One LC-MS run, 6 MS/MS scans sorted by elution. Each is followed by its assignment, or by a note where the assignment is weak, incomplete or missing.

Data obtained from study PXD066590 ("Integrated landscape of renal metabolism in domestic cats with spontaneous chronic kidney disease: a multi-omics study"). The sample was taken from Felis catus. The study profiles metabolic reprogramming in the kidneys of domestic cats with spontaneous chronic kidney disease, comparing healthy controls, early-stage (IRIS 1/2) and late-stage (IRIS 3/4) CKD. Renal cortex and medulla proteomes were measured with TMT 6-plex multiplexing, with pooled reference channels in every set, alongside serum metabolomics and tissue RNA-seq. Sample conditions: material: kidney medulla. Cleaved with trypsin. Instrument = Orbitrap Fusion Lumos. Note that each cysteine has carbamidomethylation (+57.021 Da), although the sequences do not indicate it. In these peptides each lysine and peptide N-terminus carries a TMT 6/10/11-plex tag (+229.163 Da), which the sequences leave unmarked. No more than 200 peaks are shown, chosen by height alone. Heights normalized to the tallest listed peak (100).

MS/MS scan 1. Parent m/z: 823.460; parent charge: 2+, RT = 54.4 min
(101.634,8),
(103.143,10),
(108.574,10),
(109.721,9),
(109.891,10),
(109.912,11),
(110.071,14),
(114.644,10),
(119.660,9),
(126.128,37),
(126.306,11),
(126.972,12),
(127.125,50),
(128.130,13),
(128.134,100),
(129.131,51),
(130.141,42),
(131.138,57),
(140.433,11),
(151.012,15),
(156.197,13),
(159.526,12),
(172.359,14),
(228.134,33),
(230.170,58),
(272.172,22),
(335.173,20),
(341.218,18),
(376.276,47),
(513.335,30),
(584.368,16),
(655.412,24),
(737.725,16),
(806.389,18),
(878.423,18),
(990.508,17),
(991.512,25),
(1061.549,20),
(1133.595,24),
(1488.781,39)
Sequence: GNFEEALAAHK at M+1
Chance of being right: 99%
Taxon: Felis catus | Neutral mass: 1644.905 Da (M+1 peak)
Matched peaks: 110.071 (imm. H); 126.128 (reporter); 127.125 (reporter); 128.130 (reporter); 128.134 (reporter); 129.131 (reporter); 130.141 (reporter); 131.138 (reporter); 230.170 (cleaved tag); 376.276 (y1+); 513.335 (y2+); 584.368 (y3+); 655.412 (y4+); 806.389 (b5+); 990.508 (b7+); 991.512 (b7+ 13C); 1061.549 (b8+)

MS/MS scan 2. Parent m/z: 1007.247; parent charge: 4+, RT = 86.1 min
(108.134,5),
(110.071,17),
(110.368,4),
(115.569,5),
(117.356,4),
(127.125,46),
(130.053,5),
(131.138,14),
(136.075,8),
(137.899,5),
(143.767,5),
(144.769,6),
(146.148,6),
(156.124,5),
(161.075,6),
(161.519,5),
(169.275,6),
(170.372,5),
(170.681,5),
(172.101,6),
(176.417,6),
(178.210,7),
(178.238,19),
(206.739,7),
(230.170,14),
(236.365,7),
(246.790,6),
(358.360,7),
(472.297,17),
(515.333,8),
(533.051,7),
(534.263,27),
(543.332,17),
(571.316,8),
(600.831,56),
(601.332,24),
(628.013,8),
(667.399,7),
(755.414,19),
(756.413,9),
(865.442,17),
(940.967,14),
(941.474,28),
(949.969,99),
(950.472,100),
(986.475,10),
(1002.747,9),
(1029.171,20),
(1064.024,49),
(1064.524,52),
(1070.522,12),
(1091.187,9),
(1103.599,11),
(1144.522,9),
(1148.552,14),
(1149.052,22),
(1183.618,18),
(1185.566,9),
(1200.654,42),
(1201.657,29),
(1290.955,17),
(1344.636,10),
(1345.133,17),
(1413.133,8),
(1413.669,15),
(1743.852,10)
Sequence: LEAPDADELPRAEFDPGQDTYQHPPKDSSGQR at M+1
Chance of being right: 90%
Taxon: Felis catus | Neutral mass: 4024.959 Da (M+1 peak)
Matched peaks: 110.071 (imm. H); 127.125 (reporter); 131.138 (reporter); 136.075 (imm. Y); 230.170 (cleaved tag); 472.297 (b2+); 534.263 (y5+); 543.332 (b3+); 600.831 (y9++); 601.332 (y9++ 13C); 667.399 (internal-PPKD); 755.414 (b5+); 756.413 (b5+ 13C); 865.442 (y13++); 940.967 (b15-H2O++); 941.474 (b7+); 949.969 (b15++); 950.472 (b15++ 13C); 1002.747 (prec-NH3++++); 1064.024 (y17++); 1064.524 (y17++ 13C); 1070.522 (b8+); 1103.599 (y8+); 1148.552 (b19++); 1149.052 (b19++ 13C); 1200.654 (y9+); 1201.657 (y9+ 13C); 1344.636 (b22++); 1345.133 (b22++ 13C)

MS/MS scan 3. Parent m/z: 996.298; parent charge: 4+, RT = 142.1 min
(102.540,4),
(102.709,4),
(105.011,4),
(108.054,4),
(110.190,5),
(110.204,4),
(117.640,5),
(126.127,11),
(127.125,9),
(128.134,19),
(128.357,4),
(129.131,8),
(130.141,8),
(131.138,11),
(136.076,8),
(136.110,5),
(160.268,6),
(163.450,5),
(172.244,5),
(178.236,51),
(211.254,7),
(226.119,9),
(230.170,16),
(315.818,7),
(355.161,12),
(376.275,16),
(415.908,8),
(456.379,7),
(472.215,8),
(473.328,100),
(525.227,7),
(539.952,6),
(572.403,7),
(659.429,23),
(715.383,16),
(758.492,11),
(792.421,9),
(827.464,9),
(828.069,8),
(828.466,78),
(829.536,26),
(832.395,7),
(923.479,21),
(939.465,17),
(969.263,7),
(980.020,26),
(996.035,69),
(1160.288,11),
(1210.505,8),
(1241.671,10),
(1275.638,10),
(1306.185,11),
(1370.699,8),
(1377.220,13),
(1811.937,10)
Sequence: GGEELLPQESTPVAAHLPQNLEAAAATQVAVSVPK at M+1
Chance of being right: 90%
Neutral mass: 3981.163 Da (M+1 peak)
Matched peaks: 126.127 (reporter); 127.125 (reporter); 128.134 (reporter); 129.131 (reporter); 130.141 (reporter); 131.138 (reporter); 226.119 (internal-PQ); 230.170 (cleaved tag); 355.161 (internal-PQE); 376.275 (y1+); 473.328 (y2+); 659.429 (y4+); 715.383 (b5+); 758.492 (y5+); 828.466 (b6+); 829.536 (y6+); 923.479 (b16++); 980.020 (b17++); 1306.185 (b23++); 1370.699 (b11+); 1377.220 (b25++)

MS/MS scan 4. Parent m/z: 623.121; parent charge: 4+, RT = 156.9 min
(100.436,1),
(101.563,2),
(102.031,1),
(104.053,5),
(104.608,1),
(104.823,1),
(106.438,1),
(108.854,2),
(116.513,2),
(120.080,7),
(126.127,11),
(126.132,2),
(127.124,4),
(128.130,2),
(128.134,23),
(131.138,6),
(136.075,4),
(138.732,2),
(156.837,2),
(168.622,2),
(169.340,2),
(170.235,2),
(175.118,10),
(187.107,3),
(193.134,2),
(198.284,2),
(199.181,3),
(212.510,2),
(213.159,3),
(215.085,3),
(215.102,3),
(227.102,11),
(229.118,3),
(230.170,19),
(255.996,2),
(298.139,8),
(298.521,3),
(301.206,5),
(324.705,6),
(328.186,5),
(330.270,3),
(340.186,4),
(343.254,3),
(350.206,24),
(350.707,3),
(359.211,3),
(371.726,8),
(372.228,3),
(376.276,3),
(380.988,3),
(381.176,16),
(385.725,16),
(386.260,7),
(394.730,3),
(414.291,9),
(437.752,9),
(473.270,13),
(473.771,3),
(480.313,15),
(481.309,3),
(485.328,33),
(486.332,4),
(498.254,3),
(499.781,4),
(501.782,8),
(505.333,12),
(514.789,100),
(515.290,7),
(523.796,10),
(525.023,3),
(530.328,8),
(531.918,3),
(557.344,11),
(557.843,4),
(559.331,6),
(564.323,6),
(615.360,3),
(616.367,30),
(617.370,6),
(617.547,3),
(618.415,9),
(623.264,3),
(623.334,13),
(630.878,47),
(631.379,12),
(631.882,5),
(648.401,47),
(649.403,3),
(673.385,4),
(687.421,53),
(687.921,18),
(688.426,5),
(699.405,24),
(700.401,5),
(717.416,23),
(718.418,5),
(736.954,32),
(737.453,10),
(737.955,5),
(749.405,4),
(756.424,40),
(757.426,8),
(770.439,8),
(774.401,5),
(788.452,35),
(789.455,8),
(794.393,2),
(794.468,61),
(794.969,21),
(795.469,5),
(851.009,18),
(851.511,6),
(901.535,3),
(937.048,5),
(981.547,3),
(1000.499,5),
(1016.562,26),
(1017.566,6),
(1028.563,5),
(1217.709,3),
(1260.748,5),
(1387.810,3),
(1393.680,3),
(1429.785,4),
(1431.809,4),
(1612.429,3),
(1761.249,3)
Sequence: ALAMTALDVIFKPELLER at M+1
Chance of being right: 99%
Taxon: Felis catus | Neutral mass: 2488.455 Da (M+1 peak)
Matched peaks: 104.053 (imm. M); 120.080 (imm. F); 126.127 (reporter); 126.132 (reporter); 127.124 (reporter); 128.130 (reporter); 128.134 (reporter); 131.138 (reporter); 175.118 (y1+); 187.107 (internal-DV-CO); 213.159 (internal-VI); 215.102 (internal-DV); 227.102 (internal-PE); 229.118 (internal-LD); 230.170 (cleaved tag); 301.206 (b1+); 328.186 (internal-LDV); 340.186 (internal-PEL); 414.291 (b2+); 485.328 (b3+); 486.332 (b3+ 13C); 505.333 (internal-FK); 530.328 (y4+); 557.344 (y7++); 557.843 (y7++ 13C); 616.367 (b4+); 617.370 (b4+ 13C); 618.415 (internal-IFK); 630.878 (y8++); 631.379 (y8++ 13C); 631.882 (y8++ 13C2); 687.421 (y9++); 687.921 (y9++ 13C); 688.426 (y9++ 13C2); 699.405 (b5-H2O+); 717.416 (b5+); 718.418 (b5+ 13C); 736.954 (y10++); 737.453 (y10++ 13C); 737.955 (y10++ 13C2); 756.424 (y6+); 757.426 (y6+ 13C); 770.439 (b6-H2O+); 788.452 (b6+); 789.455 (b6+ 13C); 794.468 (y11++); 794.969 (y11++ 13C); 795.469 (y11++ 13C2); 851.009 (y12++); 851.511 (y12++ 13C); 901.535 (b7+); 937.048 (y14++); 1016.562 (b8+); 1017.566 (b8+ 13C); 1260.748 (y8+)

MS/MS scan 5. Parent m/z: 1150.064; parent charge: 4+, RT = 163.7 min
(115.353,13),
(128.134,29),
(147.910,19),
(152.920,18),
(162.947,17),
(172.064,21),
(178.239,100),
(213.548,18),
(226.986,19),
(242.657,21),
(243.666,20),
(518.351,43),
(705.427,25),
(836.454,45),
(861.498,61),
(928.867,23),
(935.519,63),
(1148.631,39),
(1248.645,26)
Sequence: NLTFMVGGVEDEFAAAQELLGCM[+15.9949]GSNVVYCGAVGTGQAAK at M+1
Chance of being right: 60%
Other contenders: other (40%)
Neutral mass: 4596.227 Da (M+1 peak)
Matched peaks: 128.134 (reporter); 518.351 (y3+); 836.454 (b5+); 861.498 (y7+); 935.519 (b6+); 1248.645 (y11+)

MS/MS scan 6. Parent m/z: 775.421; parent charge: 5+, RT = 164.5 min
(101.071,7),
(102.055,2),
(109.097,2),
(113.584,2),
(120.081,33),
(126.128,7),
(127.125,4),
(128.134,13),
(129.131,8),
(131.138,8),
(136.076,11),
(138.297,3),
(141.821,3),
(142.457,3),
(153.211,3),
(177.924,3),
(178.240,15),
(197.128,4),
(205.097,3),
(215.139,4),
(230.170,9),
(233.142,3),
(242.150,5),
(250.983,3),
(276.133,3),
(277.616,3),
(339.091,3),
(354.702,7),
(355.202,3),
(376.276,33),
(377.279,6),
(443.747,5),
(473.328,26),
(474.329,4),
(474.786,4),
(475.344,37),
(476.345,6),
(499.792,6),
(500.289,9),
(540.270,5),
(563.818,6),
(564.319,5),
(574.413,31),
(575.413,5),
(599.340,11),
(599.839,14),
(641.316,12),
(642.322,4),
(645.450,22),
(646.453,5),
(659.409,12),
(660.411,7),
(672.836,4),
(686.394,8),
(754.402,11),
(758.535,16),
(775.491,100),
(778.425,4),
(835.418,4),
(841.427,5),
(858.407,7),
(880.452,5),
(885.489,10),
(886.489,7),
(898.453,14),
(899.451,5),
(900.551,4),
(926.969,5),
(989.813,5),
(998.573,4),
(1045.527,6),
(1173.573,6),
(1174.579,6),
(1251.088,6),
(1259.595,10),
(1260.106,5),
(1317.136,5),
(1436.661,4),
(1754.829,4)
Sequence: YM[+15.9949]TISGFQIEETIDRETSGNLEQLLLAVVK at M+1
Chance of being right: 90%
Taxon: Felis catus | Neutral mass: 3872.069 Da (M+1 peak)
Matched peaks: 101.071 (imm. Q); 102.055 (imm. E); 120.081 (imm. F); 126.128 (reporter); 127.125 (reporter); 128.134 (reporter); 129.131 (reporter); 131.138 (reporter); 136.076 (imm. Y); 197.128 (internal-TI-H2O); 205.097 (internal-GF); 215.139 (internal-TI); 230.170 (cleaved tag); 242.150 (internal-QI); 276.133 (internal-FQ); 376.276 (y1+); 377.279 (y1+ 13C); 475.344 (y2+); 476.345 (y2+ 13C); 540.270 (b2+); 574.413 (y3+); 575.413 (y3+ 13C); 641.316 (b3+); 642.322 (b3+ 13C); 645.450 (y4+); 646.453 (y4+ 13C); 754.402 (b4+); 758.535 (y5+); 841.427 (b5+); 880.452 (b6-H2O+); 898.453 (b6+); 899.451 (b6+ 13C); 1045.527 (b7+); 1173.573 (b8+); 1174.579 (b8+ 13C); 1251.088 (b20-NH3++); 1259.595 (b20++); 1260.106 (b20++ 13C)